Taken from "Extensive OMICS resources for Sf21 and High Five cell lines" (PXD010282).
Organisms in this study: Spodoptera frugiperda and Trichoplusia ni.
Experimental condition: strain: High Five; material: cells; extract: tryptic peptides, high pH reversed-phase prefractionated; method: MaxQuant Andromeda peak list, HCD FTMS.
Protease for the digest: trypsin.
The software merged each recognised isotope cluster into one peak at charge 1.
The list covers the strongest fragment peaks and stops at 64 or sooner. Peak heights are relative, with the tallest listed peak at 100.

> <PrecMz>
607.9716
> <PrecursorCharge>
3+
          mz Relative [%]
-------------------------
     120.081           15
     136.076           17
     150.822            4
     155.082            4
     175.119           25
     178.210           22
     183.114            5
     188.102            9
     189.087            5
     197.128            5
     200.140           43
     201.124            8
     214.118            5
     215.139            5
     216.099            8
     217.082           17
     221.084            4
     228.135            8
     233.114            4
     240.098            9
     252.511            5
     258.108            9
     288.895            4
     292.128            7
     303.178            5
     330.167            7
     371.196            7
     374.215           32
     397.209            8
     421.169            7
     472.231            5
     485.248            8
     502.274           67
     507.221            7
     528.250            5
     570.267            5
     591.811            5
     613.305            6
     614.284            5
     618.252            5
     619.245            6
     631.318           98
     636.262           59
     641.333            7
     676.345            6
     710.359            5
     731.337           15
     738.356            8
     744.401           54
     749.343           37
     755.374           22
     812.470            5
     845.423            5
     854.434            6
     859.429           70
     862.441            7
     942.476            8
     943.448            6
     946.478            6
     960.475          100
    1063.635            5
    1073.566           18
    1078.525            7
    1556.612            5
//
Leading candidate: NTYQEILTDLEQAQR [confident]
Chemical formula: C77H124N22O29 | Calculated mass: 1820.8905 Da | Mass error: +1.4 ppm | Share of listed intensity explained: 74% | Bonds covered: 13 of 14 | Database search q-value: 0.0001 | Residues whose order the peaks leave open: Y3-Q4
Fragment ions: 960.475 y8+, 631.318 y5+, 859.429 y7+, 502.274 y4+, 636.262 b5+, 744.401 y6+, 749.343 b6+, 374.215 y3+, 175.119 y1+, 1073.566 y9+, 217.082 int(TD), 136.076 imm(Y), 731.337 b6-H2O+, 240.098 int(QE-H2O), 188.102 a2+, 258.108 int(QE), 485.248 y4-NH3+, 216.099 b2+, 371.196 int(QEI), 862.441 b7+, 292.128 int(YQ), 330.167 int(LTD), 507.221 b4+, 854.434 y14++, 613.305 y5-H2O+, 943.448 y8-NH3+, 618.252 b5-H2O+, 189.087 int(TD-CO), 472.231 y8-NH3++, 197.128 int(LT-H2O), 303.178 y2+, 215.139 int(LT), 845.423 y14-H2O++